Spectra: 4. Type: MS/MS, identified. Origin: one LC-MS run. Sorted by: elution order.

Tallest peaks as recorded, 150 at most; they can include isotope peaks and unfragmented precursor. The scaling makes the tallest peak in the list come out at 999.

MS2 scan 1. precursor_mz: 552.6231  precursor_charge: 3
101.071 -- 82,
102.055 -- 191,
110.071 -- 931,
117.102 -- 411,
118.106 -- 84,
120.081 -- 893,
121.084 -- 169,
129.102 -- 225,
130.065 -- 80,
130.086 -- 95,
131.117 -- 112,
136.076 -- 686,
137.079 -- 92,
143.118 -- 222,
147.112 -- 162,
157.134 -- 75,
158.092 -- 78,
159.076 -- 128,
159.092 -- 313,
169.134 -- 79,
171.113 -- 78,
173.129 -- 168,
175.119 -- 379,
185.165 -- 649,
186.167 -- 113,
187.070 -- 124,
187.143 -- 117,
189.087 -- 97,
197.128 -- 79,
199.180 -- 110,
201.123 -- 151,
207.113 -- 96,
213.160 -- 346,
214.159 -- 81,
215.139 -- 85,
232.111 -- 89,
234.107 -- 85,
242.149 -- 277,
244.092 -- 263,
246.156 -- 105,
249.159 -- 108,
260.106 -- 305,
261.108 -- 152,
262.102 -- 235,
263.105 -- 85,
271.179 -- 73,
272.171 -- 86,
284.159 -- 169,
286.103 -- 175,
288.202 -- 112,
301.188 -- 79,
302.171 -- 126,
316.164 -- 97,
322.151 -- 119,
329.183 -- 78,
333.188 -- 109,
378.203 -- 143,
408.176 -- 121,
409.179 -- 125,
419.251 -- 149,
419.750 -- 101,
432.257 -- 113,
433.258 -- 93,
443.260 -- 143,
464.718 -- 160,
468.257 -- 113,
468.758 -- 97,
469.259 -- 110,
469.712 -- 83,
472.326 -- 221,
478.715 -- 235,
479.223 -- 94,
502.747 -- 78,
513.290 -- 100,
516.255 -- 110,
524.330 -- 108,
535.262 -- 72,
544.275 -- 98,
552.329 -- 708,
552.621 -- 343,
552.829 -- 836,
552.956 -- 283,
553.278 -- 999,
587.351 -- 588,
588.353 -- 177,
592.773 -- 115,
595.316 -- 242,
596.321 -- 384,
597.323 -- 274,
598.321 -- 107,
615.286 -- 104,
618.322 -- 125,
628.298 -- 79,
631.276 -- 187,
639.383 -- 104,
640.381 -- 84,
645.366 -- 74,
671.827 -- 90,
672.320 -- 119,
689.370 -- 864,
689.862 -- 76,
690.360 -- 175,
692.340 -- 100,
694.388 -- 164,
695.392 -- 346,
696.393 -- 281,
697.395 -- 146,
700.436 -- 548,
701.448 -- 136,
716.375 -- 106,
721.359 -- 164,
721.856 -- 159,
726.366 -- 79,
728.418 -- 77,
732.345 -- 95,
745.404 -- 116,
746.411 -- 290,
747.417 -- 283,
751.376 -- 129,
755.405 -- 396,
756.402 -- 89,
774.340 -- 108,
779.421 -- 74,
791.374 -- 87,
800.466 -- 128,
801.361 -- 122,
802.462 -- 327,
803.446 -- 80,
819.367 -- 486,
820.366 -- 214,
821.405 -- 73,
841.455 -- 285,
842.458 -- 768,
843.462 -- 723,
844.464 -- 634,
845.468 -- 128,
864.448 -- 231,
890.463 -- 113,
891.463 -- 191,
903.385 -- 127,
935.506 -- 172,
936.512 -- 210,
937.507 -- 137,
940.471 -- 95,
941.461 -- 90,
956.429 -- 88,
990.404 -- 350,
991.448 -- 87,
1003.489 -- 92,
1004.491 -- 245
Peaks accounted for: 175.119 = y1, 288.202 = y2, 472.326 = y4, 587.351 = y5, 700.436 = y6, 419.251 = y7^2, 513.290 = y9^2, 201.123 = b3^2, 516.255 = b4, 631.276 = b5, 732.345 = b6, 819.367 = b7, 956.429 = b8, 478.715 = b8^2, 535.262 = b9^2, 592.773 = b10^2, 628.298 = b11^2, 158.092 = y1-17, 271.179 = y2-17, 801.361 = b7-18, 469.712 = b8-18^2, 791.374 = a7, 552.621 = precursor^3, 110.071 = imm(H), 419.750 = y7^2+i, 552.956 = precursor^3+i, 588.353 = y5+i, 820.366 = b7+i
Putative peptide: RLMDDTSHIDAILR, probability 0.99
Chemical formula: C69H118N22O23S
Precursor mass error: +0.8 ppm
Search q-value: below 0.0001
Order not shown by the fragments: R1-M3

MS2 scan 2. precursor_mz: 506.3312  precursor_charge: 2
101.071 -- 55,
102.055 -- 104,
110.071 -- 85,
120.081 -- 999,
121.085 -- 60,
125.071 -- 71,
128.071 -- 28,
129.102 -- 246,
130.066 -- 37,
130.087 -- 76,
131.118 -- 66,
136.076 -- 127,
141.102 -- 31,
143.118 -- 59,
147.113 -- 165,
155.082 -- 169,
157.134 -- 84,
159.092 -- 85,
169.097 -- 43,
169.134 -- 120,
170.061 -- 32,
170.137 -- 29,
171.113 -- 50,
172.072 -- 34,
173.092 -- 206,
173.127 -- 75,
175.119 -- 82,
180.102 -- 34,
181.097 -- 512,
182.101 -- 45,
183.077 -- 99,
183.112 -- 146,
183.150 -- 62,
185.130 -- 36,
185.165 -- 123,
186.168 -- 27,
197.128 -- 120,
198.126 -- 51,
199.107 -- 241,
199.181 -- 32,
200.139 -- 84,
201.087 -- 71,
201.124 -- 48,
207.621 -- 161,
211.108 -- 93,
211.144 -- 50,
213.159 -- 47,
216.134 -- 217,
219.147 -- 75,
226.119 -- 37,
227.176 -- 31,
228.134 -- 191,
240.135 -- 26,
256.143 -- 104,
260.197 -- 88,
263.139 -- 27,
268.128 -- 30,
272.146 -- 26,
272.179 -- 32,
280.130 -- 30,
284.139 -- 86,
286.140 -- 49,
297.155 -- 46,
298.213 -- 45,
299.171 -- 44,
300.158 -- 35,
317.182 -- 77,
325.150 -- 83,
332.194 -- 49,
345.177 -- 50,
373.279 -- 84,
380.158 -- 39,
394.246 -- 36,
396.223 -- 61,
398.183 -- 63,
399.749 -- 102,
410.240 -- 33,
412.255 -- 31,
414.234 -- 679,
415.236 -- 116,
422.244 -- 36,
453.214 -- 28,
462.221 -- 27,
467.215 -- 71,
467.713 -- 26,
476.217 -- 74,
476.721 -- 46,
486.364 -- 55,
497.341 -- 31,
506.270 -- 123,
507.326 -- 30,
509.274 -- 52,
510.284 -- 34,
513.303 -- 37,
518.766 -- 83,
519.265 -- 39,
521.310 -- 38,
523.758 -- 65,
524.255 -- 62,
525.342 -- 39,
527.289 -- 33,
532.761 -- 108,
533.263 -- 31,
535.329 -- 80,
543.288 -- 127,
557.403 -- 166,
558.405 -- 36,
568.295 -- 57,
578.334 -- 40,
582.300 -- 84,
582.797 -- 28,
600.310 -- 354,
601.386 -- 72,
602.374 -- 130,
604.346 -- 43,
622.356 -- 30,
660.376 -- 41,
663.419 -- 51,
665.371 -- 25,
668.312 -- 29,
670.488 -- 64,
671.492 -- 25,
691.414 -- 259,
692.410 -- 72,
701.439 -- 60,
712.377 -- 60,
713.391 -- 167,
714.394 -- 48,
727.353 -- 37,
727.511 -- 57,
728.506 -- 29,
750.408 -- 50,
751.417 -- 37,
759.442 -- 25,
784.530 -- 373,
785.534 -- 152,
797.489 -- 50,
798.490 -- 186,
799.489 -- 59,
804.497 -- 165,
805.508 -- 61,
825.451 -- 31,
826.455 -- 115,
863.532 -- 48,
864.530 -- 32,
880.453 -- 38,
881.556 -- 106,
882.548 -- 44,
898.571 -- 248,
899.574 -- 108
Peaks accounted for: 147.113 = y1, 260.197 = y2, 373.279 = y3, 486.364 = y4, 557.403 = y5, 670.488 = y6, 727.511 = y7, 784.530 = y8, 898.571 = y9, 228.134 = b2, 129.102 = y1-18, 130.087 = y1-17, 211.108 = b2-17, 268.128 = b3-17, 325.150 = b4-17, 509.274 = b6-17, 622.356 = b7-17, 200.139 = a2, 558.405 = y5+i, 671.492 = y6+i, 785.534 = y8+i, 899.574 = y9+i
Putative peptide: LNGGLAILLK, probability 0.99
Chemical formula: C47H86N12O12
Precursor mass error: -1.0 ppm
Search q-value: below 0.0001
Order not shown by the fragments: none
Probably co-isolated: LPPGGIVGIIGPNGAGK (3+, m/z 506.30): 211.144 = b2, 332.194 = y4, 543.288 = y6, 600.310 = y7, 691.414 = b8, 713.391 = y8, 804.497 = b9

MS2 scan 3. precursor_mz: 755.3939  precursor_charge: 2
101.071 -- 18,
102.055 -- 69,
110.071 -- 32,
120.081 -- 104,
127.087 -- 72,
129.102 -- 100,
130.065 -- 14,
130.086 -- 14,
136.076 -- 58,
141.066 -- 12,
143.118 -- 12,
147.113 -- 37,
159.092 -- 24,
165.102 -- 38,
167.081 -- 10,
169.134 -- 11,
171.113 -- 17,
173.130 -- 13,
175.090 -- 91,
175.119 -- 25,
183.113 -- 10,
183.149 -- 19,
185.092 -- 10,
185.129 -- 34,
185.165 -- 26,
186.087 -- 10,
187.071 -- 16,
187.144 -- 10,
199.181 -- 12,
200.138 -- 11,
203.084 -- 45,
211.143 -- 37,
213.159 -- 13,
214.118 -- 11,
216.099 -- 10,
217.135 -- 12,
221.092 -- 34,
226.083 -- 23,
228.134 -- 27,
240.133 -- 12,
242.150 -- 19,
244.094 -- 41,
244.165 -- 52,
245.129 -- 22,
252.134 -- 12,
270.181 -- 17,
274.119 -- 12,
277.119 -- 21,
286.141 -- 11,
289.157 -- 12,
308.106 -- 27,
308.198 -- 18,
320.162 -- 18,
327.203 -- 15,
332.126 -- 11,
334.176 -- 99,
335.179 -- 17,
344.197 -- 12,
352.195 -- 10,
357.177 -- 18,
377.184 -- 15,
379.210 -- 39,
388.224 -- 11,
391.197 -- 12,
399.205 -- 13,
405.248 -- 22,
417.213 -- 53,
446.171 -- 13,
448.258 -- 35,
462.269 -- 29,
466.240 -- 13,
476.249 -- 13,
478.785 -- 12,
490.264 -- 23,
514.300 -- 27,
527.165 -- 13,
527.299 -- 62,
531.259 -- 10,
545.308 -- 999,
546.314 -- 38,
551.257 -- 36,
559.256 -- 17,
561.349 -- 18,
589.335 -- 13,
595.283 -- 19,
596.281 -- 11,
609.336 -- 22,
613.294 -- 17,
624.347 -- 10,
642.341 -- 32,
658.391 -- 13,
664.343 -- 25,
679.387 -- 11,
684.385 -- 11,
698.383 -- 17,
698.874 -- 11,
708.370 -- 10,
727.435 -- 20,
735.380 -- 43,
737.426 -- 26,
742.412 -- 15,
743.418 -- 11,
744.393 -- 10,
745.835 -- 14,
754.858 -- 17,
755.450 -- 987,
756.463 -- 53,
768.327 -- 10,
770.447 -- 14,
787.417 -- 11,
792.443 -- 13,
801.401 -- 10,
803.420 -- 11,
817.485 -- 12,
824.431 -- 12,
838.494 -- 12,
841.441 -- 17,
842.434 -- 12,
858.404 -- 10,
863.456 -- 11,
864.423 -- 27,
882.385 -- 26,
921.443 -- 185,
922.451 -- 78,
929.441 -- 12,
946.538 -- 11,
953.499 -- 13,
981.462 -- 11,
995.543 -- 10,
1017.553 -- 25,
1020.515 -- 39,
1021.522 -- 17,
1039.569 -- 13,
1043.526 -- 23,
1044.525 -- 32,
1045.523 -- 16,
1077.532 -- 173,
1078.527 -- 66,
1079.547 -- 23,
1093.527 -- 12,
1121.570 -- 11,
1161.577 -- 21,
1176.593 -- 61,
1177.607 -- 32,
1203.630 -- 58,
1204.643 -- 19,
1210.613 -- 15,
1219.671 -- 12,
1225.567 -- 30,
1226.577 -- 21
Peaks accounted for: 175.119 = y1, 379.210 = y3, 551.257 = y5, 664.343 = y6, 735.380 = y7, 864.423 = y8, 921.443 = y9, 1020.515 = y10, 1077.532 = y11, 1176.593 = y12, 221.092 = b2, 334.176 = b3, 490.264 = b5, 589.335 = b6, 203.084 = b2-18, 462.269 = a5, 214.118 = int. GVG, 242.150 = int. AIG, 270.181 = int. GIV, 286.141 = int. VGE, 327.203 = int. GIVG, 357.177 = int. VGEA, 102.055 = imm(E), 120.081 = imm(F), 136.076 = imm(Y), 335.179 = b3+i, 922.451 = y9+i, 1021.522 = y10+i, 1078.527 = y11+i
Putative peptide: YGIVGVGEAIGDGFR, probability 0.90
Chemical formula: C68H104N18O21
Precursor mass error: +7.2 ppm
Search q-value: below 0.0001
Order not shown by the fragments: Y1-G2, G11-D12, G13-F14

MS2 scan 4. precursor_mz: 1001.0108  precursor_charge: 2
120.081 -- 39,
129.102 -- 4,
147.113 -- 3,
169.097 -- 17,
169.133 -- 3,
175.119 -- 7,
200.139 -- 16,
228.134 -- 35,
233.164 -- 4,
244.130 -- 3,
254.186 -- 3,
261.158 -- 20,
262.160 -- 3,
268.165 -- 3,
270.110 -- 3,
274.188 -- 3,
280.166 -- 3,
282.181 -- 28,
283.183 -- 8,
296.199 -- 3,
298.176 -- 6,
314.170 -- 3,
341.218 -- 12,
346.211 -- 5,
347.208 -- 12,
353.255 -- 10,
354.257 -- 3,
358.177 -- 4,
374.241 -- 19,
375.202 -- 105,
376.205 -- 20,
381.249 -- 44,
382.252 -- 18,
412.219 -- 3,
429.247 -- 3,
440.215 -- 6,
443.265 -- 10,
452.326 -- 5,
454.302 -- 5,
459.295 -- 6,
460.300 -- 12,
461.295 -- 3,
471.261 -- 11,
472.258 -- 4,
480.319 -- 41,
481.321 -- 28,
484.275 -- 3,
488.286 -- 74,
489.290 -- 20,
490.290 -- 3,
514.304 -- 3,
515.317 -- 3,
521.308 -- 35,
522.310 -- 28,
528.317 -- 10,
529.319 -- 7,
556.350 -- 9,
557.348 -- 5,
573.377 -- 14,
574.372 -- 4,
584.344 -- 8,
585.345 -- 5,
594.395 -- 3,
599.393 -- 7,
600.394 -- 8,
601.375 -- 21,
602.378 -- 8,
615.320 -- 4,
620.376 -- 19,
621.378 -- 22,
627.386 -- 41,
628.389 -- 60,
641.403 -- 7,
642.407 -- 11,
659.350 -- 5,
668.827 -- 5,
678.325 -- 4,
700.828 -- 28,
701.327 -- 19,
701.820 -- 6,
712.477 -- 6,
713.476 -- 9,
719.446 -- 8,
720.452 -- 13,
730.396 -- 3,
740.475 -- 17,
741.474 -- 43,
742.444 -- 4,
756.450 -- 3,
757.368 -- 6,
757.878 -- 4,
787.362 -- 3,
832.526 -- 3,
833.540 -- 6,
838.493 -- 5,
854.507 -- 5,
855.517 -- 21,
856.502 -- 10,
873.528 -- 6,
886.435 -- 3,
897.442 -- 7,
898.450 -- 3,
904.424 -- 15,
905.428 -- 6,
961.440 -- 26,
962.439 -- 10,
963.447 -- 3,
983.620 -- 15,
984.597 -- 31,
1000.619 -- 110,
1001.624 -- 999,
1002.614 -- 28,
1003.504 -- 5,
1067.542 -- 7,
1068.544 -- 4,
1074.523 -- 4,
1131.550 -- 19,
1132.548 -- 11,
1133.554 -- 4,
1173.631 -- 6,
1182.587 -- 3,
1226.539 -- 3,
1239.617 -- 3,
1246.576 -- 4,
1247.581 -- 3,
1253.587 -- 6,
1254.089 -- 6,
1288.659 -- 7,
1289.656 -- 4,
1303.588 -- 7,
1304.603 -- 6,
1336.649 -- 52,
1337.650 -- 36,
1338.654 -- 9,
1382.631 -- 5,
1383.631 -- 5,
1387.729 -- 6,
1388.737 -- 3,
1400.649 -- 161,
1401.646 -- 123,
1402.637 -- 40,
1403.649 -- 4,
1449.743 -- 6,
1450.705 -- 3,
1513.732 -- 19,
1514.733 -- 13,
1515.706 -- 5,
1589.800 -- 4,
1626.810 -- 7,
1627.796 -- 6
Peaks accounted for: 175.119 = y1, 274.188 = y2, 678.325 = y6, 904.424 = y8, 961.440 = y9, 1074.523 = y10, 1131.550 = y11, 1246.576 = y12, 1303.588 = y13, 1400.649 = y14, 700.828 = y14^2, 1513.732 = y15, 757.368 = y15^2, 1626.810 = y16, 228.134 = b2, 375.202 = b3, 488.286 = b4, 601.375 = b5, 897.442 = y9-64, 1067.542 = y11-64, 1336.649 = y14-64, 1382.631 = y14-18, 668.827 = y14-64^2, 1449.743 = y15-64, 358.177 = b3-17, 471.261 = b4-17, 584.344 = b5-17, 200.139 = a2, 347.208 = a3, 573.377 = a5, 233.164 = int. LF-28, 261.158 = int. LF, 268.165 = int. LPG, 270.110 = int. PGD, 374.241 = int. LFL, 381.249 = int. LLPG, 440.215 = int. PGDGI, 120.081 = imm(F), 262.160 = int. LF+i, 376.205 = b3+i, 382.252 = int. LLPG+i, 489.290 = b4+i, 490.290 = b4+2i, 585.345 = b5-17+i, 602.378 = b5+i, 701.327 = y14^2+i, 898.450 = y9-64+i, 905.428 = y8+i, 962.439 = y9+i, 963.447 = y9+2i, 1068.544 = y11-64+i, 1132.548 = y11+i, 1133.554 = y11+2i, 1247.581 = y12+i, 1304.603 = y13+i, 1337.650 = y14-64+i, 1338.654 = y14-64+2i, 1383.631 = y14-18+i, 1401.646 = y14+i, 1402.637 = y14+2i, 1403.649 = y14+3i, 1514.733 = y15+i
Putative peptide: NLFLLPGDGIGPEAM[Oxidation]GEVR, probability 0.99
Chemical formula: C88H141N23O28S
Precursor mass error: +1.7 ppm
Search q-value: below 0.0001
Order not shown by the fragments: N1-L2, P12-E13, A14-E17

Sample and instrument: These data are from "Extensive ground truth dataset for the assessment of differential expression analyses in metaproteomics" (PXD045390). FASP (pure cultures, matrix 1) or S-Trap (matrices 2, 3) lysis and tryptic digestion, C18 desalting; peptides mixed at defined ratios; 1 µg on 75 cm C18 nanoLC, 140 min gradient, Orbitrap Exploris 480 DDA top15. The protease used was trypsin. Fragmentation: HCD; instrument: Orbitrap Exploris 480.